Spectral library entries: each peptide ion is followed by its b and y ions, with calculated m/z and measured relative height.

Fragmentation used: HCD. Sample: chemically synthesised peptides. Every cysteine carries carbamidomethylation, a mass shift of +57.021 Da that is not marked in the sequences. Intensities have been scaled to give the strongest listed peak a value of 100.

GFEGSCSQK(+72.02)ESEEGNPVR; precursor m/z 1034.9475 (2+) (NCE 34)
175.119	42	y1
205.097	27	b2
334.140	13	b3
371.240	68	y3
391.161	3	b4
478.193	5	b5
485.283	13	y4
542.305	53	y5
671.347	37	y6
800.390	22	y7
887.422	90	y8
1016.464	86	y9
1216.580	100	y10
1344.639	29	y11
1431.671	70	y12
1735.755	6	y15

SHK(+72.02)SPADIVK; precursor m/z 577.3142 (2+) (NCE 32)
147.113	37	y1
225.098	100	b2
246.181	24	y2
273.168	2	y5^2
340.672	2	b6^2
359.265	8	y3
398.185	4	b7^2
425.214	35	b3
454.727	4	b8^2
465.269	1	y8^2
474.292	5	y4
512.246	17	b4
533.798	17	y9^2
545.329	2	y5
642.382	26	y6
680.336	2	b6
729.414	34	y7
795.363	25	b7
908.447	23	b8
929.530	50	y8
1007.516	6	b9

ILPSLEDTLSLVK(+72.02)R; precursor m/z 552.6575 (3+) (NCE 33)
175.119	21	y1
227.175	20	b2
237.655	3	y3^2
294.197	3	y4^2
375.235	19	y2
474.303	60	y3
587.388	31	y4
653.387	3	b6
674.420	100	y5
715.398	6	y12^2
787.504	14	y6
869.461	5	b8
888.551	9	y7
1003.578	12	y8
1132.621	11	y9
1245.705	5	y10
1332.737	8	y11

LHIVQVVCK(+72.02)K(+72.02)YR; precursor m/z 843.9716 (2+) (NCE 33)
175.119	8	y1
251.150	100	b2
338.182	4	y2
364.234	58	b3
463.303	10	b4
538.298	4	y3
591.361	7	b5
690.430	6	b6
738.414	5	y4
789.498	2	b7

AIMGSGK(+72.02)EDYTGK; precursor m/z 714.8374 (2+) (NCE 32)
147.113	12	y1
185.128	100	b2
204.134	25	y2
305.182	25	y3
316.169	4	b3
373.190	4	b4
456.719	4	y7^2
460.222	2	b5
468.245	21	y4
481.218	1	b9^2
485.230	4	y8^2
517.244	1	b6
528.746	7	y9^2
557.257	4	y10^2
562.750	1	b10^2
583.272	25	y5
622.777	16	y11^2
679.319	1	y12^2
712.315	28	y6
912.431	14	y7
961.430	1	b9
969.452	27	y8
1056.484	29	y9
1113.506	70	y10
1124.493	2	b10
1225.541	1	b11
1244.546	45	y11